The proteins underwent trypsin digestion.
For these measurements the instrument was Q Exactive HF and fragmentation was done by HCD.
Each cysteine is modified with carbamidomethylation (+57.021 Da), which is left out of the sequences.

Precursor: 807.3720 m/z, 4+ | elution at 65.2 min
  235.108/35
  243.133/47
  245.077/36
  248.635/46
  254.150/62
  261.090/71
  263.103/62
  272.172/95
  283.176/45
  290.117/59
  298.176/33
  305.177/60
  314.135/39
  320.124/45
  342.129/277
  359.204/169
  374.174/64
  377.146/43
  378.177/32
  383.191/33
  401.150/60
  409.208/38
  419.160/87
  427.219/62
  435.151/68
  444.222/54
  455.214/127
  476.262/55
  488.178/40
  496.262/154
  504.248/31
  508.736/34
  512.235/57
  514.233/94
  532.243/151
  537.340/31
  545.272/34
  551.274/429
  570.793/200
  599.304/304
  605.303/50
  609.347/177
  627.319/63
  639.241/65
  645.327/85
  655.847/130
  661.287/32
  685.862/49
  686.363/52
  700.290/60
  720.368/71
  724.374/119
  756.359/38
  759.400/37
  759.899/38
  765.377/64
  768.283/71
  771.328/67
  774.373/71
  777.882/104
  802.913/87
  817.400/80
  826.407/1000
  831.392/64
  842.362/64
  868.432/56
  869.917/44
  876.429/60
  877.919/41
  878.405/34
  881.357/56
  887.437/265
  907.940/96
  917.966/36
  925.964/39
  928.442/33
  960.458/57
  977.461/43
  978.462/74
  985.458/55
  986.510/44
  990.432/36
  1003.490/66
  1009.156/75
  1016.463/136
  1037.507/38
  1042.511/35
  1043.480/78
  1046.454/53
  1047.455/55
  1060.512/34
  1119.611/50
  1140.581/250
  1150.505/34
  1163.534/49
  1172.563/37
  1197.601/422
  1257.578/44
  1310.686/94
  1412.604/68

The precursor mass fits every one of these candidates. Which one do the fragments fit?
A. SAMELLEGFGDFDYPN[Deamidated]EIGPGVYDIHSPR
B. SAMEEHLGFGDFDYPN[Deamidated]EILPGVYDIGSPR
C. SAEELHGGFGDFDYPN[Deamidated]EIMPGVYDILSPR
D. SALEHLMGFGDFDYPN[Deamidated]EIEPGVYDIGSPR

A - SAMELLEGFGDFDYPN[Deamidated]EIGPGVYDIHSPR.

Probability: 0.99
Interpreted peaks: 235.108 DF-CO internal, 243.133 EL internal, 245.077 N[Deamidated]E internal, 248.635 y4²⁺, 254.150 PGV internal, 261.090 ME internal, 263.103 DF internal, 272.172 y2, 290.117 b3, 305.177 y5²⁺, 320.124 FGD internal, 342.129 PN[Deamidated]E internal, 359.204 y3, 374.174 MEL internal, 377.146 GFGD internal, 401.150 b4-H2O, 419.160 b4, 435.151 GDFD internal, 444.222 y7²⁺, 455.214 PN[Deamidated]EI internal, 496.262 y4, 504.248 a5, 512.235 PN[Deamidated]EIG internal, 514.233 b5-H2O, 532.243 b5, 551.274 y15³⁺, 570.793 y10²⁺, 599.304 y11²⁺, 609.347 y5, 627.319 b6-H2O, 645.327 b6, 655.847 y12²⁺, 720.368 y13²⁺, 724.374 y6, 756.359 b7-H2O, 774.373 b7, 777.882 y14²⁺, 817.400 y15-H2O²⁺, 826.407 y15²⁺, 831.392 b8, 887.437 y7, 907.940 y16²⁺, 960.458 b9-H2O, 978.462 b9, 986.510 y8, 1140.581 y10, 1150.505 b11, 1197.601 y11, 1310.686 y12, 1412.604 b13